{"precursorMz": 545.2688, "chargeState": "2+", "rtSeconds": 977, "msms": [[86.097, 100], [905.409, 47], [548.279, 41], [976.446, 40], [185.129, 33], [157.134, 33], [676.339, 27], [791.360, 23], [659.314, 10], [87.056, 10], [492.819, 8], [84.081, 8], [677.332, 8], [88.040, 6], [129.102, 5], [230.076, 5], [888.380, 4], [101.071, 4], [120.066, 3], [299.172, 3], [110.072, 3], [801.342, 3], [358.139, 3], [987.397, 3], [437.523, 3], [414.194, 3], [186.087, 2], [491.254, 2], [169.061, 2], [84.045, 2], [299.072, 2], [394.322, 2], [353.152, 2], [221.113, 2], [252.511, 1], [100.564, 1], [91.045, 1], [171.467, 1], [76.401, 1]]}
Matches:
1. IANDQGNRTT (50%)
2. LANDQGNRTT (50%)
These differ only by I and L, which have the same mass.
Measured neutral mass: 1088.523 Da
Identified fragments, assuming the first:
84.045,Imm-Q-NH3
86.097,Imm-L/I
87.056,Imm-N
88.040,Imm-D
101.071,Imm-Q
120.066,y1
157.134,a2
185.129,b2
186.087,int. AN
221.113,y2
230.076,int. ND
299.172,b3
358.139,int. NDQ
491.254,y4
548.279,y5
659.314,y6-NH3
676.339,y6
791.360,y7
888.380,y8-NH3
905.409,y8
976.446,y9

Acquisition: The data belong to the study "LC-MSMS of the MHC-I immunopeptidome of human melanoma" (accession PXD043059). organism=Homo sapiens. Recorded for this sample: extract: MHC class I immunoprecipitated peptides. Protease digestion: not performed. Instrument of acquisition: orbitrap.